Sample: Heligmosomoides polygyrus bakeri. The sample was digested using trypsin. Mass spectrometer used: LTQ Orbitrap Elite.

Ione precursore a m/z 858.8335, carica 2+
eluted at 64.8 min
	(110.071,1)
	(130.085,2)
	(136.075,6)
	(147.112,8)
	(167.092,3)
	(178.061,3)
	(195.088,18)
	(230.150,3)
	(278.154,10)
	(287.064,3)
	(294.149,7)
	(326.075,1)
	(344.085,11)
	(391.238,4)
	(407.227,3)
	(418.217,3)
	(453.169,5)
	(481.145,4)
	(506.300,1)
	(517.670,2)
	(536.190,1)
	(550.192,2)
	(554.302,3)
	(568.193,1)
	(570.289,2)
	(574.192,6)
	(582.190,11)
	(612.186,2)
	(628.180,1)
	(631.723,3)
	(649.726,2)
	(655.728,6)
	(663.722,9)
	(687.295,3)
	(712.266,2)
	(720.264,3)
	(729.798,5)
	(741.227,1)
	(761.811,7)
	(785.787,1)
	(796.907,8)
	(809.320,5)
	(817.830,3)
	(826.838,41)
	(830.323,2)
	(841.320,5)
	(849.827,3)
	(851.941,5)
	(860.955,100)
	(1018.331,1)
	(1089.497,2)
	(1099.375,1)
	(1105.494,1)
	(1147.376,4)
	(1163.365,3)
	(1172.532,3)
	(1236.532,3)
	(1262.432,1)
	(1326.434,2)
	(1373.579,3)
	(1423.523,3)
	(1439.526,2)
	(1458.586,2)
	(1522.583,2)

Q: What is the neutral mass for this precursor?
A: 1715.652 Da, i.e. (m/z − 1.00728) × 2.

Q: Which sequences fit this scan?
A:
1. GHC(mmts)HM(ox)ENYEYLMK	strong, 90%
2. GHC(mmts)HMENYEYLM(ox)K	very weak, 5%
These differ only in where the modification sits.

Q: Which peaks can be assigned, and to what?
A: immonium H at 110.071, y1-17 at 130.085, immonium Y at 136.075, y1 at 147.112, a2 at 167.092, b2 at 195.088, y2 at 278.154, b3-18 at 326.075, b3 at 344.085, y3 at 391.238, b4 at 481.145, b8^2 at 517.670, y4 at 554.302, b9^2 at 582.190, b5 at 628.180, b10^2 at 663.722, y10^2 at 687.295, b11^2 at 720.264, b12^2 at 785.787, prec-64^2 at 826.838, y12^2 at 830.323, prec-18^2 at 849.827, y8 at 1089.497, b9-64 at 1099.375, b9 at 1163.365, y9-64 at 1172.532, y9 at 1236.532, b10-64 at 1262.432, b10 at 1326.434, y10 at 1373.579, b11 at 1439.526, y11-64 at 1458.586, y11 at 1522.583